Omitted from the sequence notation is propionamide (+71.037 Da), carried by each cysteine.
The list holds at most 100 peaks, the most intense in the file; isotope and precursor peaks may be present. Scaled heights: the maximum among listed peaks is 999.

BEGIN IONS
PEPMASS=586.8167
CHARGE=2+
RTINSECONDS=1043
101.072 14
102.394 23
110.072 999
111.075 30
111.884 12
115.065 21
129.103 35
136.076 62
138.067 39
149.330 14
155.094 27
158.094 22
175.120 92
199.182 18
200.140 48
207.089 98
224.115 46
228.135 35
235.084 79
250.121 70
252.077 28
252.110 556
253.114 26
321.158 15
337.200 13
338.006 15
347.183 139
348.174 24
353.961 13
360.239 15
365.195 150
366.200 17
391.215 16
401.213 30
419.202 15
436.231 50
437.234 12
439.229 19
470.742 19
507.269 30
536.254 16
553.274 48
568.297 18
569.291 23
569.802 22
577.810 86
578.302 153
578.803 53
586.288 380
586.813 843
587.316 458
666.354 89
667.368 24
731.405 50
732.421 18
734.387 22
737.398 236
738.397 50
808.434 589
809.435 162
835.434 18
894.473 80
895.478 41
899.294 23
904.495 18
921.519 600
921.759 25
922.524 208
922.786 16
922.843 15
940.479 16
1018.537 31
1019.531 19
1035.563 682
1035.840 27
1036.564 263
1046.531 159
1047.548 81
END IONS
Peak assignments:
175.120 → y1 +R
439.229 → y3 +TY
553.274 → y4 +N
666.354 → y5 +L
737.398 → y6 +A
808.434 → y7 +A
921.519 → y8 +I
1035.563 → y9 +N
252.110 → b2 +HN
365.195 → b3 +I
436.231 → b4 +A
507.269 → b5 +A
158.094 → y1-NH3
321.158 → y2-NH3
536.254 → y4-NH3
904.495 → y8-NH3
1018.537 → y9-NH3
235.084 → b2-NH3
347.183 → b3-H2O
419.202 → b4-NH3
224.115 → a2
337.200 → a3
577.810 → precursor-H2O++
578.302 → precursor-NH3++
586.813 → precursor++
200.140 → int(NI-CO)
228.135 → int(NI)
110.072 → imm H
136.076 → imm Y
111.075 → imm H M+1
253.114 → b2 M+1
366.200 → b3 M+1
437.234 → b4 M+1
578.803 → precursor-NH3++ M+1
587.316 → precursor++ M+1
738.397 → y6 M+1
809.435 → y7 M+1
922.524 → y8 M+1
1019.531 → y9-NH3 M+1
1036.564 → y9 M+1
Peptide call: HNIAALNTYR - 99%
PTMs: none; Explained intensity: 82%; Bonds covered: 8 of 9; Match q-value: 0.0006; Neutral mass: 1171.619 Da; Peptide ends: one end was not made by the enzyme; Order not fixed by the main ion series: T8-Y9

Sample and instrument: Origin (species): Desulfofundulus sp. TPOSR. Recorded for this sample: strain: TPOSR (DSM 110707); genome: GCF_011393055.1; material: cells; treatment: lactate (20 mM) as electron donor; time: mid-exponential phase. The sample was digested using trypsin. The spectra come from Orbitrap Exploris 480, and fragmentation was by HCD.